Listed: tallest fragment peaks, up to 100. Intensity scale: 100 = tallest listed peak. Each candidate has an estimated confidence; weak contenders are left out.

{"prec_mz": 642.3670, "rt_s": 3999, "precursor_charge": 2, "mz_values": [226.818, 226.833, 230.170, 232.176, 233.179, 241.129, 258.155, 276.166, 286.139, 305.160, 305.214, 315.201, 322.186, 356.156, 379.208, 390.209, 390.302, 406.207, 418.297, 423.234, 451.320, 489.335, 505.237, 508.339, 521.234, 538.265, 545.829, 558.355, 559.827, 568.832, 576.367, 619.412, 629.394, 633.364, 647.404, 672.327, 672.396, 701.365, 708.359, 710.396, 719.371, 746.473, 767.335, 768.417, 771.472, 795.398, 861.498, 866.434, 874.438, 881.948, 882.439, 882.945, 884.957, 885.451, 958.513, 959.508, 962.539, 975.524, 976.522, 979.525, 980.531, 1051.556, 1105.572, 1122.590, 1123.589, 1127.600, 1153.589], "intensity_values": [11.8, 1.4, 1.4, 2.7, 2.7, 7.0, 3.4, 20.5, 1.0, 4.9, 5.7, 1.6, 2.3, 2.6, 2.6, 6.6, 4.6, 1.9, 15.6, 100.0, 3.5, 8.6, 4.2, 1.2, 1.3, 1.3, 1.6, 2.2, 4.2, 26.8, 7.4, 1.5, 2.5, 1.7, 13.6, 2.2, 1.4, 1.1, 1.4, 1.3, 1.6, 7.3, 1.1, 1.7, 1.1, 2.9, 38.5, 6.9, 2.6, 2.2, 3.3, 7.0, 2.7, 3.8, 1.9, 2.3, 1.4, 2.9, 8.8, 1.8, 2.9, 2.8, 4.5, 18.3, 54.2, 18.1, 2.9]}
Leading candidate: (tmtpro)-LASAVDTRF - very strong
PTMs: a TMTpro tag on the N-terminus
Formula: C51[13C]7H95N13[15N]2O17
Monoisotopic mass: 1282.7206 Da
Error: -0.9 ppm
Matched intensity: 49%
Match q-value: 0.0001
Precursor neutral mass: 1282.719 Da
Peak labels:
423.234 y(3)
861.498 b(6)
418.297 b(1)
647.404 b(4)
489.335 b(2)
576.367 b(3)
746.473 b(5)
866.434 y(8)
305.214 intact tag
305.160 y(2)-NH3
390.302 a(1)
559.827 b(8)++
258.155 int(TR)
795.398 y(7)
629.394 b(4)-H2O
322.186 y(2)
558.355 b(3)-H2O
406.207 y(3)-NH3
633.364 p-H2O++
619.412 a(4)
708.359 y(6)
962.539 b(7)
521.234 y(4)-NH3
538.265 y(4)
286.139 int(AVD)

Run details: The proteins underwent trypsin digestion. MS/MS acquired on Orbitrap Fusion Lumos.